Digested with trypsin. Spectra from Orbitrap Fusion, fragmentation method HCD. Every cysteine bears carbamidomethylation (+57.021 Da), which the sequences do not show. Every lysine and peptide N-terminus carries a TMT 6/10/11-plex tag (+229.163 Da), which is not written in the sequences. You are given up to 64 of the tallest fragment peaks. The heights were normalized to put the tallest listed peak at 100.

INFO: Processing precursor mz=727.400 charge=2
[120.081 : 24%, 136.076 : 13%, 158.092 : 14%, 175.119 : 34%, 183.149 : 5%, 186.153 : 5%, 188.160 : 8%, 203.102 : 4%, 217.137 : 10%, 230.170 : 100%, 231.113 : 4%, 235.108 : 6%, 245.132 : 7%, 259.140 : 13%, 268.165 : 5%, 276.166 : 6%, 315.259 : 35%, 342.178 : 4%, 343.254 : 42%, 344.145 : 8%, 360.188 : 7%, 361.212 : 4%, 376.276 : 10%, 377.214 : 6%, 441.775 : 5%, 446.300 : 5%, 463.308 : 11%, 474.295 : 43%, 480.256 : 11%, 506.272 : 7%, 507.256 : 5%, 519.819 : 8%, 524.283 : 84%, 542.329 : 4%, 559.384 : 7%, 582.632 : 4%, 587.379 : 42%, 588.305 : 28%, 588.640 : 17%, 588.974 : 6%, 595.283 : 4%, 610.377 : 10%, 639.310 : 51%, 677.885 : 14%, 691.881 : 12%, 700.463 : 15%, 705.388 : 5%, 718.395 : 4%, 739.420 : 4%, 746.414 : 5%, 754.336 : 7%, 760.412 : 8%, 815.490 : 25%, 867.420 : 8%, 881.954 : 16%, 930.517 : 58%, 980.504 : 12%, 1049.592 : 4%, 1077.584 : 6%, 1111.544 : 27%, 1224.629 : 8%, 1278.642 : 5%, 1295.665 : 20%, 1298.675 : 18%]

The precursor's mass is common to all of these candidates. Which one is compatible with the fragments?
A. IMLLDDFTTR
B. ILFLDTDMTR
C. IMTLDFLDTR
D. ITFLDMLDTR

The peptide is IMLLDDFTTR (A). A count of matched b and y ions gives 16 for A, 4 for B, 6 for C and 4 for D.

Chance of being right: 99%
Fragment ions: immonium F at 120.08 | y1-NH3 at 158.09 | y1 at 175.12 | int(TT) at 203.10 | int(ML-CO) at 217.14 | whole tag at 230.17 | int(ML) at 245.13 | y2-NH3 at 259.14 | y2 at 276.17 | a1 at 315.26 | b1 at 343.25 | int(LDD) at 344.15 | y3-NH3 at 360.19 | y3 at 377.21 | a2 at 446.30 | b2 at 474.30 | y4-H2O at 506.27 | y4-NH3 at 507.26 | y4 at 524.28 | a3 at 559.38 | b3 at 587.38 | y5 at 639.31 | b4 at 700.46 | p-H2O^2 at 718.40 | y6 at 754.34 | b5 at 815.49 | y7 at 867.42 | b6 at 930.52 | y8 at 980.50 | a7 at 1049.59 | b7 at 1077.58 | y9 at 1111.54